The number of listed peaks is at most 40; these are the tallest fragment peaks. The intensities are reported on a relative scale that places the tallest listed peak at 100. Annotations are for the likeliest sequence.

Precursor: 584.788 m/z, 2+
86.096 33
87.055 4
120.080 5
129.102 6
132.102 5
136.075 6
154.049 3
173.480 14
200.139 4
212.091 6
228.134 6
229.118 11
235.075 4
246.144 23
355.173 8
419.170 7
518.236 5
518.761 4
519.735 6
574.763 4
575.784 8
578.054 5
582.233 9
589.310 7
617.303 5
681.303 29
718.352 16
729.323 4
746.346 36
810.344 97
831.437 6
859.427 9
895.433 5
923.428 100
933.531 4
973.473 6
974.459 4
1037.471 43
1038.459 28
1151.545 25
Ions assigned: y(1)+ 132.10, y(2)+ 246.14, b(3)+ 419.17, b(4)+ 582.23, b(5)+ 681.30, b(6)+ 810.34, b(7)+ 923.43, b(8)+ 1037.47, y(2)-H2O+ 228.13, y(2)-NH3+ 229.12, b(3)-CH4SO+ 355.17, b(4)-CH4SO+ 518.24, b(5)-CH4SO+ 617.30, b(6)-CH4SO+ 746.35, b(7)-CH4SO+ 859.43, b(8)-CH4SO+ 973.47, a(7)+ 895.43, parent-H2O++ 575.78, L/I immonium 86.10, N immonium 87.06, Y immonium 136.08
Best hit: RM[Oxidation]DYVEINI 99%
Mods: oxidation on M2
Chemical formula: C50H81N13O17S
Monoisotopic mass: 1167.5594 Da
Matched intensity: 75%
Bond coverage: 6 of 8
Protein match: Vigilin (HDLBP, Q00341)
Protein positions: 434-442
Taxon: Homo sapiens
Neutral mass: 1167.561 Da

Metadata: The sample analysed here came from Homo sapiens. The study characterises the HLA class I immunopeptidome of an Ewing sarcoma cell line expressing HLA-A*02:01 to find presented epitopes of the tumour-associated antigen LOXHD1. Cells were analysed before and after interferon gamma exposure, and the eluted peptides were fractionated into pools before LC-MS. Sample details: run type: fraction series; strain: SK-N-MC expressing HLA-A*02:01; material: cells; health: Ewing sarcoma; treatment: untreated; extract: HLA class I peptides (bb7.2 immunoprecipitation); fraction: 5. Sample preparation did not include digestion with a protease. The measurements were made on Orbitrap Fusion.